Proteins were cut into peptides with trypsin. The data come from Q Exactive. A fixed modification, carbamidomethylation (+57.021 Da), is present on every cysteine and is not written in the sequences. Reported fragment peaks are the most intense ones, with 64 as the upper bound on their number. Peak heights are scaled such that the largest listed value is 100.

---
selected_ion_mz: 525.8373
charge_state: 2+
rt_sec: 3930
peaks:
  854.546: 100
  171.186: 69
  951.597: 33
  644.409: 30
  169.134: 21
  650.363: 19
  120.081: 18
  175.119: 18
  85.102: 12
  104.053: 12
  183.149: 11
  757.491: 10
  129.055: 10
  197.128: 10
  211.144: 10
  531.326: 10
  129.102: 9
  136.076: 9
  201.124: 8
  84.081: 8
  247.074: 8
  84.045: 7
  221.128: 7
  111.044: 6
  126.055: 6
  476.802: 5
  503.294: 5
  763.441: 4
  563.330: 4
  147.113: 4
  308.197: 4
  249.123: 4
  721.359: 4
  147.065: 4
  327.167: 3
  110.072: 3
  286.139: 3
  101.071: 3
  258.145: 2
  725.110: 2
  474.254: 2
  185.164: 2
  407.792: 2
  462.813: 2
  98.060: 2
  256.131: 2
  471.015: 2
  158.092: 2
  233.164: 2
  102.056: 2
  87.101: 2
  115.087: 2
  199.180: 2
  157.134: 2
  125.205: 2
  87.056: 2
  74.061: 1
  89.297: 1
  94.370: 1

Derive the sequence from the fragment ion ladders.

Precursor neutral mass is 1049.660 Da (m/z 525.8373, charge state 2+).

Reading the y ions from the C-terminus, with water plus a proton (19.018) as the start:
y1 175.119: +156.101 = R
y? 531.326: +356.207 = an unassigned stretch
y? 644.409: +113.083 = L/I
y? 757.491: +113.082 = L/I
y? 854.546: +97.055 = P
y? 951.597: +97.051 = P
Spacing between the final y ion and MH+: 99.07 = V

The steps fix VPPLL(356.207 Da)R, where a mass stands for residues that they leave open. L = Leu or Ile.

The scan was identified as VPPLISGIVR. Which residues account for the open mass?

Gap 356.207 -> SGIV (356.206)
Calculated mass 1049.660 Da; observed 1049.660 Da.

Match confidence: 99%
Explained peaks: {"175.119": "y(1) +R", "531.326": "y(5)", "644.409": "y(6) +I", "757.491": "y(7) +L", "854.546": "y(8) +P", "951.597": "y(9) +P", "197.128": "b(2) +VP", "158.092": "y(1)-NH3", "169.134": "a(2)", "183.149": "int. PL-CO", "201.124": "int. IS", "211.144": "int. PL", "258.145": "int. ISG", "308.197": "int. PPL"}